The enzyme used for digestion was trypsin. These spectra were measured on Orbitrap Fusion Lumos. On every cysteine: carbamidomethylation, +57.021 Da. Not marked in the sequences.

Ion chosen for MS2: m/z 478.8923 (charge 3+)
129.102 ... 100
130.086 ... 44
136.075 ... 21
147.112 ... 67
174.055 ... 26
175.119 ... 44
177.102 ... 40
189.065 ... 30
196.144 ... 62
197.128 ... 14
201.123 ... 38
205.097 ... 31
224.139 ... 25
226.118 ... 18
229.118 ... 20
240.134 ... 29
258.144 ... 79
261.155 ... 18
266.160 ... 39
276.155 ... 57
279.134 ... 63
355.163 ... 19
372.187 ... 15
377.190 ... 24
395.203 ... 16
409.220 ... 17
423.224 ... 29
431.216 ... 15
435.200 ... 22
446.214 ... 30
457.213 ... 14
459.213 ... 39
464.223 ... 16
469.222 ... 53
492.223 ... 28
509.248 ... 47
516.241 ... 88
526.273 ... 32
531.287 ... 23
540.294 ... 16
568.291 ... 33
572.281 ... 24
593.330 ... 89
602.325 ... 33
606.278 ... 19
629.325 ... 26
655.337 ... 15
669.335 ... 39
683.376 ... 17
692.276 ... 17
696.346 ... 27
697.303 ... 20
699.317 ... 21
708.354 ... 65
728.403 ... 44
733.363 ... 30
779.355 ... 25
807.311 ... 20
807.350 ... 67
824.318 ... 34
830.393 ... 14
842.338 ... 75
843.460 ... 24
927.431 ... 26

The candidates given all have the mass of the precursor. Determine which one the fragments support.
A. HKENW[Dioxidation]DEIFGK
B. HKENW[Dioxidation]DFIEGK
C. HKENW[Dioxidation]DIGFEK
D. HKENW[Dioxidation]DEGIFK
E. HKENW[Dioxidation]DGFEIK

Option C, HKENW[Dioxidation]DIGFEK. For the b and y ions, the match counts are 7 for A, 7 for B, 9 for C, 7 for D and 7 for E.

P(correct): 0.90
Peak annotations:
| m/z | ion |
|---|---|
| 129.102 | y1-H2O |
| 593.330 | y5 |
| 258.144 | y2-H2O |
| 842.338 | b6 |
| 147.112 | y1 |
| 708.354 | y6 |
| 276.155 | y2 |
| 509.248 | b4 |
| 130.086 | y1-NH3 |
| 266.160 | b2 |
| 824.318 | b6-H2O |
| 423.224 | y3 |
| 492.223 | b4-NH3 |
| 377.190 | b3-H2O |
| 395.203 | b3 |
| 372.187 | int(KEN) |